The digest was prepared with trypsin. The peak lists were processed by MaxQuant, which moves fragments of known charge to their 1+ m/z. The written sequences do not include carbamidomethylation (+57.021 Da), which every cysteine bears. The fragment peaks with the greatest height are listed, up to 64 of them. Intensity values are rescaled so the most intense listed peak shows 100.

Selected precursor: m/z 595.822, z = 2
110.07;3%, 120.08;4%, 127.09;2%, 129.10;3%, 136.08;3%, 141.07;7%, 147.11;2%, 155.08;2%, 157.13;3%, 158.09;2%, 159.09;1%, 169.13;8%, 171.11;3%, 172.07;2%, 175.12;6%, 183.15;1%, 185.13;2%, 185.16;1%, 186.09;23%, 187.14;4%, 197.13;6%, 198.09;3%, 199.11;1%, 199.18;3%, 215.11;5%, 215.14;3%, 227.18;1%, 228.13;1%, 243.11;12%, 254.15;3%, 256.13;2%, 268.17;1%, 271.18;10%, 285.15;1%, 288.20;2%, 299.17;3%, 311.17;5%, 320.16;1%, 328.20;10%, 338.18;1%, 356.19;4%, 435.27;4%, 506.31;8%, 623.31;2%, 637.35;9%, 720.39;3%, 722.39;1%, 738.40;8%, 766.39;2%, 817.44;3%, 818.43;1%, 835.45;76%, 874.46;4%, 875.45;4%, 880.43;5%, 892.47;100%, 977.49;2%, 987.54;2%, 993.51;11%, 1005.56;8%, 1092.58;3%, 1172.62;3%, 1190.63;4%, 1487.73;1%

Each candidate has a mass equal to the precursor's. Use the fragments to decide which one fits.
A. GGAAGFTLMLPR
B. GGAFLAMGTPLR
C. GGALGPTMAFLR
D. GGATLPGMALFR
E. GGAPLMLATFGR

C
Matched fragment ions of the b and y series: 3 for A, 4 for B, 12 for C, 6 for D and 3 for E.

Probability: 99%
Labelled peaks: 892.47 (y(8)), 835.45 (y(7)), 186.09 (b(3)), 271.18 (y(2)-NH3), 328.20 (a(5)), 637.35 (y(5)), 738.40 (y(6)), 506.31 (y(4)), 1005.56 (y(9)), 175.12 (y(1)), 874.46 (y(8)-H2O), 1190.63 (prec), 356.19 (b(5)), 120.08 (imm(F)), 435.27 (y(3)), 299.17 (b(4)), 157.13 (int. AL-CO), 720.39 (y(6)-H2O), 817.44 (y(7)-H2O), 171.11 (int. LG), 155.08 (int. GP), 987.54 (y(9)-H2O), 288.20 (y(2)), 158.09 (a(3)), 127.09 (int. GP-CO), 185.13 (int. AL), 256.13 (int. GPT), 199.11 (int. PT), 268.17 (int. LGP), 818.43 (y(7)-NH3), 338.18 (b(5)-H2O)